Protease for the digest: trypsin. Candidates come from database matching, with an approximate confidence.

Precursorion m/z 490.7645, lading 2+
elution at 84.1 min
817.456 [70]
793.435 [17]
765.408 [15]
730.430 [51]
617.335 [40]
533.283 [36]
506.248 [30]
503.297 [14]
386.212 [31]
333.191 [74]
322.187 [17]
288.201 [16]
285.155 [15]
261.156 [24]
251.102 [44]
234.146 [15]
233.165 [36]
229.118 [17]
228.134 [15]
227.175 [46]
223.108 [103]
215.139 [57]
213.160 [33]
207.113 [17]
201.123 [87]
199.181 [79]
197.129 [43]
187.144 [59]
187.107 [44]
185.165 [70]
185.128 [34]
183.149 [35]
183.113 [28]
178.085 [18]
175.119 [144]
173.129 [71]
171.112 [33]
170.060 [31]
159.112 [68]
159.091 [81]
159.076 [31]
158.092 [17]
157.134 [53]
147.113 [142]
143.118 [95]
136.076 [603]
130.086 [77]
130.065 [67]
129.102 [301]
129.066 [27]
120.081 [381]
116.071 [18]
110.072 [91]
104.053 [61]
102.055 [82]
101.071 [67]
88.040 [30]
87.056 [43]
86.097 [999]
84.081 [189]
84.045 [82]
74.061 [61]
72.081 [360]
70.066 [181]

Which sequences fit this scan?
1) YSLNGLWK: very high, 99%

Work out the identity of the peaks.
86.097 = immonium L/I | 136.076 = immonium Y | 129.102 = y1-H2O | 84.081 = immonium K-NH3 | 147.113 = y1 | 223.108 = a2 | 159.091 = immonium W | 130.086 = y1-NH3 | 333.191 = y2 | 817.456 = y7 | 730.430 = y6 | 251.102 = b2 | 87.056 = immonium N | 617.335 = y5 | 285.155 = int(LNG) | 503.297 = y4

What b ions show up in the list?
b2.

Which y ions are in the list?
y1, y2, y4, y5, y6 and y7.

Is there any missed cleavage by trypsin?
None present.

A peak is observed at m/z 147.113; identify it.
For m/z 147.113, the assignment is y1: the last residue (K), charge 1+.